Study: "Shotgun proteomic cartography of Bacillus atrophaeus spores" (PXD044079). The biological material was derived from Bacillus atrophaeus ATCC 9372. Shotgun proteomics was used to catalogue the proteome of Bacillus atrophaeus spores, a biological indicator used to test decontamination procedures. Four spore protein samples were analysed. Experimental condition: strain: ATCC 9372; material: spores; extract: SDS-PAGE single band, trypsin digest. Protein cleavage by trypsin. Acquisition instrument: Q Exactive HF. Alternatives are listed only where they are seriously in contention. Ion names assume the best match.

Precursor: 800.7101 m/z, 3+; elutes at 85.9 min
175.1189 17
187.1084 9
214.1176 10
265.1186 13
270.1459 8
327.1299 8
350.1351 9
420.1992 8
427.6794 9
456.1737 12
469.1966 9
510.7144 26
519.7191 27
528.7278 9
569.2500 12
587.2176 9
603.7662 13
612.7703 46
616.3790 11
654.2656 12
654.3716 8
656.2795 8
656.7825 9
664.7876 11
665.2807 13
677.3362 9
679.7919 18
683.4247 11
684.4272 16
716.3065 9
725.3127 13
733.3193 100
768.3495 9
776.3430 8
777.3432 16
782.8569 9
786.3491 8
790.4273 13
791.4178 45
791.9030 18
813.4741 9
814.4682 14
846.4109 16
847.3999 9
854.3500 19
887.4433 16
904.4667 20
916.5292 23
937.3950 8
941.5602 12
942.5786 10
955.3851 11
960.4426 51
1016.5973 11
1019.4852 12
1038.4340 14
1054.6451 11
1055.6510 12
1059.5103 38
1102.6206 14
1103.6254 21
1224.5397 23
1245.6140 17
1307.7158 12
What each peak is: 733.3193 = y6, 846.4109 = y7 +L, 960.4426 = y8 +N, 1059.5103 = y9 +V, 1245.6140 = y11 +SV, 654.2656 = b6, 725.3127 = b7 +A, 854.3500 = b8 +E, 427.6794 = b8 2+, 955.3851 = b9 +T, 528.7278 = b10 2+ +T, 937.3950 = b9-H2O, 469.1966 = b9-H2O 2+, 1038.4340 = b10-H2O, 519.7191 = b10-H2O 2+, 569.2500 = b11-H2O 2+, 1224.5397 = b12-H2O, 612.7703 = b12-H2O 2+, 187.1084 = VS internal, 214.1176 = VN internal, 327.1299 = PND internal, 456.1737 = PNDE internal, 587.2176 = PNDEM internal
Sequences that fit:
1. C(+57.02)AADHVAETTVSVVNLPNDEMK	90%
Calculated mass: 2399.1097 Da; Error: -0.5 ppm; Intensity explained: 47%; Bond coverage: 10 of 21; Source protein: Ribonuclease Y (rny, A0ABN3Z8I5); Residues: 201-222; Species: Bacillus atrophaeus; Measured neutral mass: 2399.108 Da